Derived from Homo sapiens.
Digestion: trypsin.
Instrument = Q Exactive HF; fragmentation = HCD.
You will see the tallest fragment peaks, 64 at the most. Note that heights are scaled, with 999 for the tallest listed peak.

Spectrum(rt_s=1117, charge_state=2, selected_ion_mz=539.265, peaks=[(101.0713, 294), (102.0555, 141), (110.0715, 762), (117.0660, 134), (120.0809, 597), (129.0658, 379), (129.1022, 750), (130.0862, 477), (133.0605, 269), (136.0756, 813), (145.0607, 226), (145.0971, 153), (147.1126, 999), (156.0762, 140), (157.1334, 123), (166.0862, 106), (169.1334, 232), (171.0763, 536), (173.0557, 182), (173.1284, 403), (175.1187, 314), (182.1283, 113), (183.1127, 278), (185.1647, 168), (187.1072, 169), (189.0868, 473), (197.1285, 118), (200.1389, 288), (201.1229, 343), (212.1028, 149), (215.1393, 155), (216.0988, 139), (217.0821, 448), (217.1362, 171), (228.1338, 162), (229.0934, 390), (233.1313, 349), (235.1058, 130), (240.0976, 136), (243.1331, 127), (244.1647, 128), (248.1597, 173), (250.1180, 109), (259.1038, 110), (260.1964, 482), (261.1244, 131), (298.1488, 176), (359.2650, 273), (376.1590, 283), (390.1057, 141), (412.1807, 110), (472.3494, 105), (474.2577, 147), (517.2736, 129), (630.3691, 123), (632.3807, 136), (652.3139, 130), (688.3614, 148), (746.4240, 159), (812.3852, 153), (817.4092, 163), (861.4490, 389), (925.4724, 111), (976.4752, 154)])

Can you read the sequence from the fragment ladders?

Taking the precursor at m/z 539.265 with its charge of 2+, we get a neutral mass of 1076.515 Da.

y series, C-terminal residue first, counted from water plus a proton (19.018):
y1 147.1126: +128.0948 = K
y2 260.1964: +113.0838 = L/I
y3 359.2650: +99.0686 = V
y4 472.3494: +113.0844 = L/I
y5 632.3807: +160.0313 = C(+57.02)
y6 746.4240: +114.0433 = N
y7 861.4490: +115.0250 = D
y8 976.4752: +115.0262 = D
End of the y ladder to MH+: 101.05 = T

The matched peptide is TDDNC(+57.02)IVLK, calculated mass 1076.517 Da. Caveat: nothing in these steps tells L from I.

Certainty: 99%
Fragment assignments: y1 at 147.1126; y1-H2O at 129.1022; y2 at 260.1964; y1-NH3 at 130.0862; a2 at 189.0868; b2 at 217.0821; y7 at 861.4490; y3 at 359.2650; y6 at 746.4240; y8 at 976.4752; DNC(+57.02) internal at 390.1057; y5 at 632.3807; y4 at 472.3494